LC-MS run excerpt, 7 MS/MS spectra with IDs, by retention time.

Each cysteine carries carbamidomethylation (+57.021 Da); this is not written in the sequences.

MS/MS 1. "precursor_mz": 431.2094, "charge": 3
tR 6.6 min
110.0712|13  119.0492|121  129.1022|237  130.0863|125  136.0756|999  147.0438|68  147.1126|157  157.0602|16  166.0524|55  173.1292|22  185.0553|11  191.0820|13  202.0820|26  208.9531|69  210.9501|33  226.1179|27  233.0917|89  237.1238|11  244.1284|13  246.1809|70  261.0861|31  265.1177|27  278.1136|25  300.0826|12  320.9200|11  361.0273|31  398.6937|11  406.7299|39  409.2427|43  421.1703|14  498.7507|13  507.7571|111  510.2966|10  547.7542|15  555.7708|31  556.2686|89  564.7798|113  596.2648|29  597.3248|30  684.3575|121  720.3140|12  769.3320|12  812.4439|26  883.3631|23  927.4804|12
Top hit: YNSDKSSTYVK - 99%
PTMs: none
Elemental formula: C56H86N14O21
Theoretical neutral mass: 1290.6092 Da
Organism: Homo sapiens
Residues whose order the peaks leave open: none
Identified fragments:
110.0712|13 [?]  119.0492|121 [?]  129.1022|237 [y1-H2O]  130.0863|125 [y1-NH3]  136.0756|999 [imm Y]  147.0438|68 [?]  147.1126|157 [y1]  157.0602|16 [?]  166.0524|55 [?]  173.1292|22 [?]  185.0553|11 [?]  191.0820|13 [?]  202.0820|26 [internal NS]  208.9531|69 [?]  210.9501|33 [?]  226.1179|27 [?]  233.0917|89 [?]  237.1238|11 [internal TY-CO]  244.1284|13 [internal DK]  246.1809|70 [y2]  261.0861|31 [b2-NH3]  265.1177|27 [internal TY]  278.1136|25 [b2]  300.0826|12 [?]  320.9200|11 [?]  361.0273|31 [?]  398.6937|11 [?]  406.7299|39 [y7^2]  409.2427|43 [y3]  421.1703|14 [?]  498.7507|13 [y9-H2O^2]  507.7571|111 [y9^2]  510.2966|10 [y4]  547.7542|15 [?]  555.7708|31 [y10-H2O^2]  556.2686|89 [y10-NH3^2]  564.7798|113 [y10^2]  596.2648|29 [?]  597.3248|30 [y5]  684.3575|121 [y6]  720.3140|12 [?]  769.3320|12 [?]  812.4439|26 [y7]  883.3631|23 [?]  927.4804|12 [y8]

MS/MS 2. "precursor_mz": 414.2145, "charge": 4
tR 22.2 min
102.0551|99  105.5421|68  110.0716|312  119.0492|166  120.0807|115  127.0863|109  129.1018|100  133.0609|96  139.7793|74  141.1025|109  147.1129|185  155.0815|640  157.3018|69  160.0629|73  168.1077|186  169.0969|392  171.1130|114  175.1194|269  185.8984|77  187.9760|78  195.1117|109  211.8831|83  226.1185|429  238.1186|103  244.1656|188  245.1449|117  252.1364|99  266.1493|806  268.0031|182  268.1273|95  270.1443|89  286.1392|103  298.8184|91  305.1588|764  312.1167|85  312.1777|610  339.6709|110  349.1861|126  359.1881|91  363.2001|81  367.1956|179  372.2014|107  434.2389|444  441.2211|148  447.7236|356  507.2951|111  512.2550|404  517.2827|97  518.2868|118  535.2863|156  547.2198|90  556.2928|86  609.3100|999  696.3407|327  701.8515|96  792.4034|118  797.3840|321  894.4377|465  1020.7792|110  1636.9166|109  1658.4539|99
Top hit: PAPPATPGAPTSPAEHR - 99%
PTMs: none
Elemental formula: C72H112N22O23
Theoretical neutral mass: 1652.8271 Da
Organism: Homo sapiens
Residues whose order the peaks leave open: P1-A2, P7-A9
Identified fragments:
102.0551|99 [imm E]  105.5421|68 [?]  110.0716|312 [imm H]  119.0492|166 [?]  120.0807|115 [?]  127.0863|109 [internal PG-CO]  129.1018|100 [?]  133.0609|96 [?]  139.7793|74 [?]  141.1025|109 [a2]  147.1129|185 [?]  155.0815|640 [internal PG]  157.3018|69 [?]  160.0629|73 [?]  168.1077|186 [?]  169.0969|392 [b2]  171.1130|114 [?]  175.1194|269 [y1]  185.8984|77 [?]  187.9760|78 [?]  195.1117|109 [internal PP]  211.8831|83 [?]  226.1185|429 [internal PGA]  238.1186|103 [?]  244.1656|188 [?]  245.1449|117 [?]  252.1364|99 [?]  266.1493|806 [b3]  268.0031|182 [?]  268.1273|95 [internal PTS-H2O]  270.1443|89 [internal PAT]  286.1392|103 [internal PTS]  298.8184|91 [y8^3]  305.1588|764 [y5^2]  312.1167|85 [?]  312.1777|610 [y2]  339.6709|110 [y6-H2O^2]  349.1861|126 [?]  359.1881|91 [?]  363.2001|81 [b4]  367.1956|179 [internal PPAT]  372.2014|107 [?]  434.2389|444 [b5]  441.2211|148 [y3]  447.7236|356 [y8^2]  507.2951|111 [a6]  512.2550|404 [y4]  517.2827|97 [?]  518.2868|118 [?]  535.2863|156 [b6]  547.2198|90 [?]  556.2928|86 [?]  609.3100|999 [y5]  696.3407|327 [y6]  701.8515|96 [?]  792.4034|118 [?]  797.3840|321 [y7]  894.4377|465 [y8]  1020.7792|110 [?]  1636.9166|109 [?]  1658.4539|99 [?]

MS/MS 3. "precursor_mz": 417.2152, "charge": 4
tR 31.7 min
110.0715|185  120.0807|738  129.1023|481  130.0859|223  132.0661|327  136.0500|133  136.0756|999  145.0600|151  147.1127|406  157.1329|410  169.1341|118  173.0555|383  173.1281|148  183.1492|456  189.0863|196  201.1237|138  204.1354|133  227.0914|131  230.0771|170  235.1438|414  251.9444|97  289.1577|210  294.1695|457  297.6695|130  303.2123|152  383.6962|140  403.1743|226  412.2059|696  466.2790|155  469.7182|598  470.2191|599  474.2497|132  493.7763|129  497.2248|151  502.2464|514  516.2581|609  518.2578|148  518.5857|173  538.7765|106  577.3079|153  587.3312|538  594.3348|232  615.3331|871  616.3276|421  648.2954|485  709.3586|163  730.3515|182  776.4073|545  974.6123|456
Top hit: IMRDVIDGGDQYRK - 99%
PTMs: none
Elemental formula: C70H116N22O23S
Theoretical neutral mass: 1664.8304 Da
Organism: Homo sapiens
Residues whose order the peaks leave open: M2-R3
Identified fragments:
110.0715|185 [?]  120.0807|738 [?]  129.1023|481 [y1-H2O]  130.0859|223 [y1-NH3]  132.0661|327 [?]  136.0500|133 [?]  136.0756|999 [imm Y]  145.0600|151 [?]  147.1127|406 [y1]  157.1329|410 [?]  169.1341|118 [?]  173.0555|383 [?]  173.1281|148 [?]  183.1492|456 [?]  189.0863|196 [?]  201.1237|138 [b3^2]  204.1354|133 [?]  227.0914|131 [?]  230.0771|170 [internal DGG]  235.1438|414 [?]  251.9444|97 [?]  289.1577|210 [y4-NH3^2]  294.1695|457 [?]  297.6695|130 [y4^2]  303.2123|152 [y2]  383.6962|140 [y6^2]  403.1743|226 [internal MRD]  412.2059|696 [y7^2]  466.2790|155 [y3]  469.7182|598 [y8^2]  470.2191|599 [y8^2+i]  474.2497|132 [?]  493.7763|129 [?]  497.2248|151 [?]  502.2464|514 [internal MRDV]  516.2581|609 [b4]  518.2578|148 [y13^3]  518.5857|173 [?]  538.7765|106 [?]  577.3079|153 [y4-NH3]  587.3312|538 [a5]  594.3348|232 [y4]  615.3331|871 [b5]  616.3276|421 [?]  648.2954|485 [?]  709.3586|163 [y5]  730.3515|182 [?]  776.4073|545 [?]  974.6123|456 [?]

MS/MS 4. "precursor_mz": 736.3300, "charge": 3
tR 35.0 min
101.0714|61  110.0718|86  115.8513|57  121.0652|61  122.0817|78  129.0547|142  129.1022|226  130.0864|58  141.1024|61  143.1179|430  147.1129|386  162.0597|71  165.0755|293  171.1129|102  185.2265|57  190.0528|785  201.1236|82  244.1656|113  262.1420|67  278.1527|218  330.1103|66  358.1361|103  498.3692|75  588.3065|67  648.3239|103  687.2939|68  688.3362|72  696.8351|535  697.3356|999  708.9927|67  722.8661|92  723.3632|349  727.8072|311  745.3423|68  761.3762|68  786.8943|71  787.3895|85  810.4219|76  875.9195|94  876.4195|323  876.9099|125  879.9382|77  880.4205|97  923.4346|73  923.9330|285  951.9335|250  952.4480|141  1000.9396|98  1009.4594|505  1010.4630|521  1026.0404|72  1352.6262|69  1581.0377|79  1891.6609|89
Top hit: (+42.01)-M(+15.99)DGSGEQPRGGGPTSSEQIMK - 90%
PTMs: acetylation on the N-terminus and oxidation on M1
Elemental formula: C87H143N27O36S2
Theoretical neutral mass: 2205.9630 Da
Organism: Homo sapiens
Residues whose order the peaks leave open: G3-S4, G5-E6, P8-P13, T14-I19
Identified fragments:
101.0714|61 [imm Q]  110.0718|86 [?]  115.8513|57 [?]  121.0652|61 [?]  122.0817|78 [?]  129.0547|142 [?]  129.1022|226 [y1-H2O]  130.0864|58 [y1-NH3]  141.1024|61 [?]  143.1179|430 [?]  147.1129|386 [y1]  162.0597|71 [a1]  165.0755|293 [?]  171.1129|102 [?]  185.2265|57 [?]  190.0528|785 [b1]  201.1236|82 [?]  244.1656|113 [?]  262.1420|67 [?]  278.1527|218 [y2]  330.1103|66 [?]  358.1361|103 [?]  498.3692|75 [?]  588.3065|67 [?]  648.3239|103 [?]  687.2939|68 [?]  688.3362|72 [?]  696.8351|535 [?]  697.3356|999 [?]  708.9927|67 [?]  722.8661|92 [y14^2]  723.3632|349 [?]  727.8072|311 [b15-H2O^2]  745.3423|68 [?]  761.3762|68 [?]  786.8943|71 [y15^2]  787.3895|85 [y15^2+i]  810.4219|76 [?]  875.9195|94 [?]  876.4195|323 [?]  876.9099|125 [?]  879.9382|77 [y17^2]  880.4205|97 [?]  923.4346|73 [y8]  923.9330|285 [?]  951.9335|250 [y19^2]  952.4480|141 [?]  1000.9396|98 [y20-NH3^2]  1009.4594|505 [y20^2]  1010.4630|521 [?]  1026.0404|72 [?]  1352.6262|69 [?]  1581.0377|79 [?]  1891.6609|89 [?]

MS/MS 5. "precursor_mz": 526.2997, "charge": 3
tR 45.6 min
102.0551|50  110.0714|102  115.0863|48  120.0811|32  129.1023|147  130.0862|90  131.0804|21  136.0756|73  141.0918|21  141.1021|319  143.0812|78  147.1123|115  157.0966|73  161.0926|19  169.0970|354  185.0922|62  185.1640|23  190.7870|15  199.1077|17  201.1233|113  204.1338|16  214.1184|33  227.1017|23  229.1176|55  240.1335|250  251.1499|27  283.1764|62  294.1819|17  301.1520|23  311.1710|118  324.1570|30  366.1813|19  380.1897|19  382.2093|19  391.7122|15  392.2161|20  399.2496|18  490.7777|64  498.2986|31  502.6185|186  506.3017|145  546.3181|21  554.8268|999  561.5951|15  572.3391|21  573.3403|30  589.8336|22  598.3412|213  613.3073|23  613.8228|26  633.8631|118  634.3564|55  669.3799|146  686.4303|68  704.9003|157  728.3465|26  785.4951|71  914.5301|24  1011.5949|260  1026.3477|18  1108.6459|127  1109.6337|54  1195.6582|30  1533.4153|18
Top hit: APAAASPPEVIRAAQK - 99%
PTMs: none
Elemental formula: C69H117N21O21
Theoretical neutral mass: 1575.8733 Da
Organism: Homo sapiens
Residues whose order the peaks leave open: R12-Q15
Identified fragments:
102.0551|50 [imm E]  110.0714|102 [?]  115.0863|48 [internal AA-CO]  120.0811|32 [?]  129.1023|147 [y1-H2O]  130.0862|90 [y1-NH3]  131.0804|21 [?]  136.0756|73 [?]  141.0918|21 [?]  141.1021|319 [a2]  143.0812|78 [internal AA]  147.1123|115 [y1]  157.0966|73 [internal SP-CO]  161.0926|19 [?]  169.0970|354 [b2]  185.0922|62 [internal SP]  185.1640|23 [?]  190.7870|15 [?]  199.1077|17 [internal PE-CO]  201.1233|113 [internal EV-CO]  204.1338|16 [?]  214.1184|33 [internal AAA]  227.1017|23 [internal PE]  229.1176|55 [internal EV]  240.1335|250 [b3]  251.1499|27 [?]  283.1764|62 [a4]  294.1819|17 [?]  301.1520|23 [internal AAAS]  311.1710|118 [b4]  324.1570|30 [internal PPE]  366.1813|19 [?]  380.1897|19 [?]  382.2093|19 [b5]  391.7122|15 [?]  392.2161|20 [?]  399.2496|18 [?]  490.7777|64 [?]  498.2986|31 [?]  502.6185|186 [y15^3]  506.3017|145 [y9^2]  546.3181|21 [y10-NH3^2]  554.8268|999 [y10^2]  561.5951|15 [?]  572.3391|21 [?]  573.3403|30 [y5]  589.8336|22 [y11-NH3^2]  598.3412|213 [y11^2]  613.3073|23 [?]  613.8228|26 [?]  633.8631|118 [y12^2]  634.3564|55 [?]  669.3799|146 [y13^2]  686.4303|68 [y6]  704.9003|157 [y14^2]  728.3465|26 [?]  785.4951|71 [y7]  914.5301|24 [y8]  1011.5949|260 [y9]  1026.3477|18 [?]  1108.6459|127 [y10]  1109.6337|54 [?]  1195.6582|30 [?]  1533.4153|18 [?]

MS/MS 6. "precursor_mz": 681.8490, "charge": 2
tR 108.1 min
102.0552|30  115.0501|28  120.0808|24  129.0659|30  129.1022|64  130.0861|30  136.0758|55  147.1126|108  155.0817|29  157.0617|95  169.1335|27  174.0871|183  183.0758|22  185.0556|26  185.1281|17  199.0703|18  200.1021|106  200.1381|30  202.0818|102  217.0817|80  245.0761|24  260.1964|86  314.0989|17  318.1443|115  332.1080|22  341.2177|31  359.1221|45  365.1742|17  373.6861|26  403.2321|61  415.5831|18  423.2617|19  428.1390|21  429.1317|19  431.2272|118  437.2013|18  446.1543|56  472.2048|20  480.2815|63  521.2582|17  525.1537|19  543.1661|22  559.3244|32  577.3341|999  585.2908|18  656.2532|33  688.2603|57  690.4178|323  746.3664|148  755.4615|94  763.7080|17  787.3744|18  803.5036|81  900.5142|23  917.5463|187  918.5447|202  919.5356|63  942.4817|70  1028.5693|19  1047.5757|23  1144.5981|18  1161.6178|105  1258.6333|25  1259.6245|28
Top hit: NSN(+0.98)ENLLPGYLK - 95%
PTMs: deamidation on N3
Elemental formula: C60H95N15O21
Theoretical neutral mass: 1361.6827 Da
Organism: Homo sapiens
Residues whose order the peaks leave open: N1-S2, N3-E4
Identified fragments:
102.0552|30 [imm E]  115.0501|28 [?]  120.0808|24 [?]  129.0659|30 [?]  129.1022|64 [y1-H2O]  130.0861|30 [y1-NH3]  136.0758|55 [imm Y]  147.1126|108 [y1]  155.0817|29 [internal PG]  157.0617|95 [?]  169.1335|27 [?]  174.0871|183 [a2]  183.0758|22 [?]  185.0556|26 [b2-NH3]  185.1281|17 [?]  199.0703|18 [?]  200.1021|106 [?]  200.1381|30 [?]  202.0818|102 [b2]  217.0817|80 [internal N(+0.98)E-CO]  245.0761|24 [internal N(+0.98)E]  260.1964|86 [y2]  314.0989|17 [internal SN(+0.98)E-H2O]  318.1443|115 [internal PGY]  332.1080|22 [internal SN(+0.98)E]  341.2177|31 [internal NLL]  359.1221|45 [internal N(+0.98)EN]  365.1742|17 [?]  373.6861|26 [?]  403.2321|61 [?]  415.5831|18 [?]  423.2617|19 [y3]  428.1390|21 [b4-H2O]  429.1317|19 [?]  431.2272|118 [internal LPGY]  437.2013|18 [?]  446.1543|56 [b4]  472.2048|20 [internal N(+0.98)ENL]  480.2815|63 [y4]  521.2582|17 [?]  525.1537|19 [?]  543.1661|22 [b5-NH3]  559.3244|32 [?]  577.3341|999 [y5]  585.2908|18 [?]  656.2532|33 [b6-NH3]  688.2603|57 [?]  690.4178|323 [y6]  746.3664|148 [?]  755.4615|94 [?]  763.7080|17 [?]  787.3744|18 [?]  803.5036|81 [y7]  900.5142|23 [y8-NH3]  917.5463|187 [y8]  918.5447|202 [y8+i]  919.5356|63 [?]  942.4817|70 [?]  1028.5693|19 [y9-H2O]  1047.5757|23 [?]  1144.5981|18 [y10-NH3]  1161.6178|105 [y10]  1258.6333|25 [?]  1259.6245|28 [?]

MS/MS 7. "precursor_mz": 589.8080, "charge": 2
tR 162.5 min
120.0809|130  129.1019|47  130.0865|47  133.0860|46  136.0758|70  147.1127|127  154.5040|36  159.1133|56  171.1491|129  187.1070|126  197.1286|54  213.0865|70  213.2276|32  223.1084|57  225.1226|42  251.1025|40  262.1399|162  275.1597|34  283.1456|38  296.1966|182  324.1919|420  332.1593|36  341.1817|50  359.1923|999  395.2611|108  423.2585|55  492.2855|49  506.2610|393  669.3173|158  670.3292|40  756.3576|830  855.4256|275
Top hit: (-17.03)-QLVVSYFPDK - 99%
PTMs: cyclisation to pyroglutamate on the N-terminus
Elemental formula: C57H83N11O16
Theoretical neutral mass: 1177.6019 Da
Organism: Homo sapiens
Residues whose order the peaks leave open: Q1-L2
Identified fragments:
120.0809|130 [imm F]  129.1019|47 [y1-H2O]  130.0865|47 [y1-NH3]  133.0860|46 [?]  136.0758|70 [imm Y]  147.1127|127 [y1]  154.5040|36 [?]  159.1133|56 [internal VS-CO]  171.1491|129 [?]  187.1070|126 [internal VS]  197.1286|54 [a2]  213.0865|70 [internal PD]  213.2276|32 [?]  223.1084|57 [internal SY-CO]  225.1226|42 [b2]  251.1025|40 [internal SY]  262.1399|162 [y2]  275.1597|34 [?]  283.1456|38 [?]  296.1966|182 [a3]  324.1919|420 [b3]  332.1593|36 [?]  341.1817|50 [y3-H2O]  359.1923|999 [y3]  395.2611|108 [?]  423.2585|55 [b4]  492.2855|49 [b5-H2O]  506.2610|393 [y4]  669.3173|158 [y5]  670.3292|40 [?]  756.3576|830 [y6]  855.4256|275 [y7]

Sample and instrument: Sample organism: Homo sapiens. Sample details: method: Q Exactive, LC-MS/MS. The proteins had been digested by trypsin. Fragmentation method: HCD.